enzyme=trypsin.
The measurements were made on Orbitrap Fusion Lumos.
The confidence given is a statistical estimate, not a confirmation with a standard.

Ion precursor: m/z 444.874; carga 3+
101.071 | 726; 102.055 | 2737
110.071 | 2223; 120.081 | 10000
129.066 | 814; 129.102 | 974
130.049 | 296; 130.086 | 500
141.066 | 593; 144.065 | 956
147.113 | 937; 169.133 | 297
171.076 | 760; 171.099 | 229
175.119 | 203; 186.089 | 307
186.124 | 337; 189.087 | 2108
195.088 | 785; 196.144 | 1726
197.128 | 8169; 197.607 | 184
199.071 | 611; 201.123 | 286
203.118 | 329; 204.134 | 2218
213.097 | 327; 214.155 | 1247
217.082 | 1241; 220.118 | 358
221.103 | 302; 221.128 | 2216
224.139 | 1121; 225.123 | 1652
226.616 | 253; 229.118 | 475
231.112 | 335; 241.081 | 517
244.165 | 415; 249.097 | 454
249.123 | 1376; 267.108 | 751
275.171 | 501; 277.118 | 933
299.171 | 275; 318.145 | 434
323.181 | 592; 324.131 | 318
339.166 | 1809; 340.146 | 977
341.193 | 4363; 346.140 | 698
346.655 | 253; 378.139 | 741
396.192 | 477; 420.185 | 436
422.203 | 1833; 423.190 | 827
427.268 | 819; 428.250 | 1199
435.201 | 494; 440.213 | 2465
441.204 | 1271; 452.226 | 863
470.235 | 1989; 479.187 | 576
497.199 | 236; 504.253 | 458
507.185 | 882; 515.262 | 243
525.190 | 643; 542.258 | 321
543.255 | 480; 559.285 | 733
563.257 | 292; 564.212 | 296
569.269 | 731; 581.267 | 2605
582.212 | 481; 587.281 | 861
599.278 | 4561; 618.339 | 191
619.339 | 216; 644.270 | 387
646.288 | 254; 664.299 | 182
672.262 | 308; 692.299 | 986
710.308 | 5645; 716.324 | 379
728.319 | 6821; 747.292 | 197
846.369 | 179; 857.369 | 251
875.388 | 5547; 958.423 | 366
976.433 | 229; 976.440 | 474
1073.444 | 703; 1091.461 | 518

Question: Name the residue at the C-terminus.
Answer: Lysine, K.

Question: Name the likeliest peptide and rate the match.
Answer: QLDTFEEEHGK 0.99

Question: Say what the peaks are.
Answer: 120.08 [F immonium], 728.32 [y6], 710.31 [y6-H2O], 875.39 [y7], 599.28 [y5], 341.19 [y3], 102.06 [E immonium], 581.27 [y5-H2O], 440.21 [b4-H2O], 110.07 [H immonium], 204.13 [y2], 221.13 [internal-TF-CO], 189.09 [internal-DT-CO], 470.24 [y4], 339.17 [b3-H2O], 225.12 [b2-NH3], 249.12 [internal-TF], 214.16 [a2], 217.08 [internal-DT], 224.14 [b2-H2O], 129.10 [y1-H2O], 147.11 [y1], 277.12 [internal-FE], 452.23 [y4-H2O], 587.28 [b5-H2O], 195.09 [internal-HG], 267.11 [internal-EH], 101.07 [a1], 1073.44 [y9-H2O], 525.19 [internal-EEEH], 199.07 [internal-DT-H2O], 323.18 [y3-H2O], 1091.46 [y9], 130.09 [y1-NH3], 229.12 [internal-LD], 976.44 [y8], 249.10 [internal-EH-H2O], 716.32 [b6-H2O], 958.42 [y8-H2O], 186.12 [y2-H2O], 231.11 [internal-TF-H2O], 324.13 [internal-EHG], 201.12 [internal-LD-CO], 226.62 [y4-H2O^2], 171.10 [y3^2]

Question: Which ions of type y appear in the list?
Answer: y1, y2, y3, y4, y5, y6, y7, y8 and y9.